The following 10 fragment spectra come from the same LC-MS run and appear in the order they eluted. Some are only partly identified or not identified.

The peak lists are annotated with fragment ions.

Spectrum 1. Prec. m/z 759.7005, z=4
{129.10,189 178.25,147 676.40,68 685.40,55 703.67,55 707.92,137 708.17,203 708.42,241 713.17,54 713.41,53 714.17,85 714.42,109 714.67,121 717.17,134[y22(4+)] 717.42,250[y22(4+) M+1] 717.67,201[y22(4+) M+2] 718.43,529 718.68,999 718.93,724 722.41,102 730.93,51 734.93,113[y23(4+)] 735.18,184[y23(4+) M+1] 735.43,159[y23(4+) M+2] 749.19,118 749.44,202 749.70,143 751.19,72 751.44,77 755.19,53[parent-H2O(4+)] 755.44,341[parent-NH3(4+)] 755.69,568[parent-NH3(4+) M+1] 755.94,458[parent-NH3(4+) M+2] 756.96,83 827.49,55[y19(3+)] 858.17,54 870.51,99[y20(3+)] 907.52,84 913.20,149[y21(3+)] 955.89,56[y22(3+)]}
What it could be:
  VAKQEKKKKKTGRAKRRMQYNRRF (prob. 0.60)

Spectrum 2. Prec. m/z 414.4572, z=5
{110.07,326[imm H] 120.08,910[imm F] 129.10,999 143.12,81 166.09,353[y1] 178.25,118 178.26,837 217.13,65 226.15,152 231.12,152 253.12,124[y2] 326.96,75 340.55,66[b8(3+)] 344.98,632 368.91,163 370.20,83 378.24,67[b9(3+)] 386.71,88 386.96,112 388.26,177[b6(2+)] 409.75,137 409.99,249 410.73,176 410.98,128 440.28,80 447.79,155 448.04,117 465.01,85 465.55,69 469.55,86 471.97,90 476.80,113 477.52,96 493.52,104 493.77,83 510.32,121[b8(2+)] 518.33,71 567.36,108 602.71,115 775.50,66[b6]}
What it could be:
  PHRKKKPFIEKKKAVSF (prob. 0.90)
Precursor mass error: +1.3 ppm; Bonds covered: 5 of 16; Source protein: Protein LTV1 homolog (LTV1, Q96GA3); Location: 2-18; Order not shown by the fragments: P1-K6, P7-F8, E10-V15

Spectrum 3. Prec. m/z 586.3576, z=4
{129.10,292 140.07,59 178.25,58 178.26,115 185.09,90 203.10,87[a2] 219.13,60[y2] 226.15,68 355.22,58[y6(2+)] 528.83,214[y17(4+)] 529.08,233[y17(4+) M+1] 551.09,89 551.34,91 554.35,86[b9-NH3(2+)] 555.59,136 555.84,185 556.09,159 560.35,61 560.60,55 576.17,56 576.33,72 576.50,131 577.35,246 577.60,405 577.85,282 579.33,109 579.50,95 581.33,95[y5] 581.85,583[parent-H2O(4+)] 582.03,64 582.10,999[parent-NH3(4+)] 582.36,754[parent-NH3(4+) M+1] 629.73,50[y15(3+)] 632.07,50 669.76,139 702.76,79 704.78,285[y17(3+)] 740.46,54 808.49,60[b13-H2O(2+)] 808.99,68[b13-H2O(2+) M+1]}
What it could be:
  ETPKKKKKRFSFKKSFKLS (prob. 0.90)
Precursor mass error: +0.6 ppm; Bonds covered: 5 of 18; Source protein: Myristoylated alanine-rich C-kinase substrate (MARCKS, P29966); Location: 149-167; Order not shown by the fragments: E1-T2, P3-K4, K5-K13, S15-K17, L18-S19

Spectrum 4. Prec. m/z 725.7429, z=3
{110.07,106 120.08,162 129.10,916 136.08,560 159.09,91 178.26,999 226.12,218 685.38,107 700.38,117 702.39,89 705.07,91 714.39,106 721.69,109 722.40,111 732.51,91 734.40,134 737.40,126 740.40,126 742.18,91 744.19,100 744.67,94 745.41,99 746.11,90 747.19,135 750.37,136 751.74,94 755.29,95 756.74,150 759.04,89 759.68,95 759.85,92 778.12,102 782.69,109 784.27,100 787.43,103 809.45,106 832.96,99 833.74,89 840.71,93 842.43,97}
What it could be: no reliable match

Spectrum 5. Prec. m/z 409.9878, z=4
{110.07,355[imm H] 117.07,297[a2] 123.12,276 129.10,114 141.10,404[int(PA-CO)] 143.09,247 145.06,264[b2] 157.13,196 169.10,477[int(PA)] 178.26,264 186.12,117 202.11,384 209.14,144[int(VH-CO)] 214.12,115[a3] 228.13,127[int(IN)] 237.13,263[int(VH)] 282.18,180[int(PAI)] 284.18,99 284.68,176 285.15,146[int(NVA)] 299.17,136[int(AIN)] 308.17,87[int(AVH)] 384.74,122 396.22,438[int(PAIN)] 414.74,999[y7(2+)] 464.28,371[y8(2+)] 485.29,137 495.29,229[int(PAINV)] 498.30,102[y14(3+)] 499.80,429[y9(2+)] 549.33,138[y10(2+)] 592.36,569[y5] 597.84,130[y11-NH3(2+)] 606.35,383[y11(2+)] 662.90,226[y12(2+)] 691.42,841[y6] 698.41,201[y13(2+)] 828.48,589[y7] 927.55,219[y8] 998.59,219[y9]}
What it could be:
  GSPAINVAVHVFRKAA (prob. 0.99)
Precursor mass error: +0.7 ppm; Bonds covered: 10 of 15; Source protein: Transthyretin (TTR, P02766); Location: 42-57; Order not shown by the fragments: G1-S2, F12-A16

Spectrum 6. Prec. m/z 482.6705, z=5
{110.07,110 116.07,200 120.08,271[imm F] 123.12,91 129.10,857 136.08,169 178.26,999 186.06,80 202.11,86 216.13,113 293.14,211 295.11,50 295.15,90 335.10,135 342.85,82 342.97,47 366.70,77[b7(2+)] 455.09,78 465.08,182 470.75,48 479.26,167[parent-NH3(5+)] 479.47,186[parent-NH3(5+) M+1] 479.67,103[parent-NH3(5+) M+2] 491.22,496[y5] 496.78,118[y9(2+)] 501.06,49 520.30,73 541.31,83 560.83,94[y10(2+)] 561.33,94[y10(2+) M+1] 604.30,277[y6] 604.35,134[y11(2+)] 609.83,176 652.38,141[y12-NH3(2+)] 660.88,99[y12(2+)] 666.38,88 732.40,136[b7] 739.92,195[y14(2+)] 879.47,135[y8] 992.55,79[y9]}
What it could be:
  KGFKGVDAQGTLSKIFKLGGRDS (prob. 0.90)
Precursor mass error: -0.6 ppm; Bonds covered: 9 of 22; Source protein: Myelin basic protein (MBP, P02686); Location: 273-295; Order not shown by the fragments: K1-D7, A8-Q9, G10-T11, F16-K17, G19-S23

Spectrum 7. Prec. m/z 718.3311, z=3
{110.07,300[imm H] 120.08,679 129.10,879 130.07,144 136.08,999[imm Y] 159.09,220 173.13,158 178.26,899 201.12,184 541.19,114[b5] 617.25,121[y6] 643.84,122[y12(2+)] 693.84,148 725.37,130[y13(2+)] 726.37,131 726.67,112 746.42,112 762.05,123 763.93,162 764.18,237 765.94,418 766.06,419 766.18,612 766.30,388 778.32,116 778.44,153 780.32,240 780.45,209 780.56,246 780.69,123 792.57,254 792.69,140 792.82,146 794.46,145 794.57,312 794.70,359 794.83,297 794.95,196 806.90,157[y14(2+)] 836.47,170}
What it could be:
  [Gln->pyro-Glu]-QGEDQYYLRVTTVASHTSD (prob. 0.60)

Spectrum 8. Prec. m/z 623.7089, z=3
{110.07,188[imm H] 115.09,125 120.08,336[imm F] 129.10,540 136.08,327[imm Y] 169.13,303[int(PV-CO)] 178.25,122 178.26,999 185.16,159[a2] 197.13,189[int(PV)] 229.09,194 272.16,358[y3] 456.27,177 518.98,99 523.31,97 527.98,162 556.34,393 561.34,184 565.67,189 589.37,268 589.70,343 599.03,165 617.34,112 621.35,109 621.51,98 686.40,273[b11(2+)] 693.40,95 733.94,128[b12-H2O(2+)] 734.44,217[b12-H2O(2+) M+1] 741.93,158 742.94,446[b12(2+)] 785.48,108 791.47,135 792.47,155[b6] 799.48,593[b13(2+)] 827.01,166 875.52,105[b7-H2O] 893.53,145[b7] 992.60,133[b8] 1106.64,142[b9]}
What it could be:
  VLYRIFTVNHKLLPVG (prob. 0.90)
Precursor mass error: +0.7 ppm; Bonds covered: 7 of 15; Source protein: Complement C3 (C3, P01024); Location: 145-160; Order not shown by the fragments: V1-F6, H10-K11, P14-G16

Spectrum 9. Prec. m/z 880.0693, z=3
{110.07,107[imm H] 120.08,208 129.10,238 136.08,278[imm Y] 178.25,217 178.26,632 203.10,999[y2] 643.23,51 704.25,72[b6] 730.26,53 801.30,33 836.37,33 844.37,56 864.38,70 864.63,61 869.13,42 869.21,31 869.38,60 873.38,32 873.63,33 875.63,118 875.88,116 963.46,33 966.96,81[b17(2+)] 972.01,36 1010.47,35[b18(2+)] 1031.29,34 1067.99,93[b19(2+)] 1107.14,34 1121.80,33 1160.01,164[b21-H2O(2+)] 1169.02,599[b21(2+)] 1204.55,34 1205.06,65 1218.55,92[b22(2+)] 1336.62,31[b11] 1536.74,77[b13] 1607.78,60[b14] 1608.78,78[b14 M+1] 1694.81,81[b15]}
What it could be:
  [Gln->pyro-Glu]-QGEDQYYLRVTTVASHTSDSDVPS (prob. 0.90)
Precursor mass error: +1.1 ppm; Bonds covered: 10 of 23; Source protein: Clusterin (CLU, P10909); Location: 377-400; Order not shown by the fragments: Q1-Y6, Y7-T11, T12-V13, H16-T17, S20-D21, P23-S24

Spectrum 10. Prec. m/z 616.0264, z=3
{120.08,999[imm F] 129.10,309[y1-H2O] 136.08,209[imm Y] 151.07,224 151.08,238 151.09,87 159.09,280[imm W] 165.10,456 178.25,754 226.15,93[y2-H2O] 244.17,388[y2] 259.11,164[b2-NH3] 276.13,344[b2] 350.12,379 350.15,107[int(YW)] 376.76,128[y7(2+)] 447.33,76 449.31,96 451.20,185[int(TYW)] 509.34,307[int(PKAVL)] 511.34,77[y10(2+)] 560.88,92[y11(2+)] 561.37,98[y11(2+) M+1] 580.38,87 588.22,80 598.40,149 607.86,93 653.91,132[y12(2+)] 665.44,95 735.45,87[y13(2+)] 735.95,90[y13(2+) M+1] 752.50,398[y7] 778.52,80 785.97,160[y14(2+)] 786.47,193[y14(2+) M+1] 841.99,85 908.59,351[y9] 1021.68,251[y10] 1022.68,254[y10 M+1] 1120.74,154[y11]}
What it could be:
  FQTYWVLGVPKAVLPK (prob. 0.99)
Precursor mass error: +1.1 ppm; Bonds covered: 8 of 15; Source protein: 5'-3' exonuclease PLD4 (PLD4, Q96BZ4); Location: 261-276; Order not shown by the fragments: F1-Q2, G8-V9, P10-L14, P15-K16

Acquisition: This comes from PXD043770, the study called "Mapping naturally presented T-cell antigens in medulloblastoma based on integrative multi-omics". The sample was sourced from Homo sapiens. Sample conditions: material: brain tumor tissue; clinical group: medulloblastoma; extract: HLA class II immunoprecipitation (Tü39 and L243). These peptides were analyzed without prior protease digestion. Instrument: Orbitrap Fusion Lumos, HCD.